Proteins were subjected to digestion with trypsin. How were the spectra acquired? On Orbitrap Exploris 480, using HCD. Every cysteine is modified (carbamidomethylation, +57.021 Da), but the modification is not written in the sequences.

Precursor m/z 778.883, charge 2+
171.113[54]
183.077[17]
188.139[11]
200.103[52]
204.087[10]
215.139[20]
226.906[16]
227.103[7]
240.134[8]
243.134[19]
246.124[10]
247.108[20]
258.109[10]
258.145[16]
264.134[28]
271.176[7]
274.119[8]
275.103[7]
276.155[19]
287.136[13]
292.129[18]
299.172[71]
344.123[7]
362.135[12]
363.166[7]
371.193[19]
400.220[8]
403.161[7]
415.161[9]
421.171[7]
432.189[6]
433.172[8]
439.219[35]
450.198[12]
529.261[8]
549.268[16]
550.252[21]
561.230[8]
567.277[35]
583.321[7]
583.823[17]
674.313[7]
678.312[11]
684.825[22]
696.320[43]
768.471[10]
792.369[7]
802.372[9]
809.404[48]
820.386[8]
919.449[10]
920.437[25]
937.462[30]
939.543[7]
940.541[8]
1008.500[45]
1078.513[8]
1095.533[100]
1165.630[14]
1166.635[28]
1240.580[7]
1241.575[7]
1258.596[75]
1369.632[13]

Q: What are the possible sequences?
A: VAQYSAQLEQYQ(deam)K (prob. 99%)

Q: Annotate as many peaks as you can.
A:
* 276.155 = y2
* 439.219 = y3
* 567.277 = y4
* 696.320 = y5
* 809.404 = y6
* 937.462 = y7
* 1008.500 = y8
* 1095.533 = y9
* 1258.596 = y10
* 171.113 = b2
* 299.172 = b3
* 549.268 = b5
* 258.145 = y2-18
* 550.252 = y4-17
* 678.312 = y5-18
* 919.449 = y7-18
* 920.437 = y7-17
* 1078.513 = y9-17
* 1240.580 = y10-18
* 1241.575 = y10-17
* 1369.632 = y11-17
* 684.825 = y11-18^2
* 271.176 = a3
* 200.103 = int AQ
* 215.139 = int LE-28
* 243.134 = int LE
* 258.109 = int EQ
* 264.134 = int QY-28
* 287.136 = int SAQ
* 292.129 = int QY
* 363.166 = int AQY
* 371.193 = int QLE
* 400.220 = int SAQL
* 403.161 = int EQY-18
* 421.171 = int EQY
* 450.198 = int AQYS

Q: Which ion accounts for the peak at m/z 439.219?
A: The peak at m/z 439.219 belongs to y3, i.e. the last 3 residues (YQK), charge 1+.